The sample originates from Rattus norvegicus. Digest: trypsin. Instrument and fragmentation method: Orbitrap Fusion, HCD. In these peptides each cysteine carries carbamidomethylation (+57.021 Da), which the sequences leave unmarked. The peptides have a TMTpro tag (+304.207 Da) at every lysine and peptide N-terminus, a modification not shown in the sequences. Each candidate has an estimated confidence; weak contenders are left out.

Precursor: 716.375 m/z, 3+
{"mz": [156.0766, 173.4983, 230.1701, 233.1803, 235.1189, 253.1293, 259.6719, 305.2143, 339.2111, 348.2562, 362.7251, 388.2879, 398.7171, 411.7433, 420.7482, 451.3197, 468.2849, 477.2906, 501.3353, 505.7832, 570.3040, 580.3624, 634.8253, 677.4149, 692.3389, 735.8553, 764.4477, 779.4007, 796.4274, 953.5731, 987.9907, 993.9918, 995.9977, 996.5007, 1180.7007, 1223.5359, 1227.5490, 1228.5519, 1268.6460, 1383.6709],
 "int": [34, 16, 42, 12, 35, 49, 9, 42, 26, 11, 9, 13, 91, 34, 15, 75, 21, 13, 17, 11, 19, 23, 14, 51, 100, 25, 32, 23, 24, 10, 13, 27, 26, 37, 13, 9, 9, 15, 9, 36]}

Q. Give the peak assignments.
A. {"y1": 451.3197, "y2": 580.3624, "y3": 677.4149, "y3^2": 339.2111, "y4": 764.4477, "b2^2": 259.6719, "b4": 796.4274, "b4^2": 398.7171, "b6^2": 505.7832, "b7^2": 570.3040, "b8": 1268.6460, "b8^2": 634.8253, "b9": 1383.6709, "b9^2": 692.3389, "b10^2": 735.8553, "b4-17": 779.4007, "cleaved tag": 305.2143}

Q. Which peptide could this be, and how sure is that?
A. GRYDITEEDSPEK
Confidence: near certain

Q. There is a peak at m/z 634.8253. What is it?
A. The peak at m/z 634.8253 belongs to b8^2, i.e. the first 8 residues (GRYDITEE), charge 2+.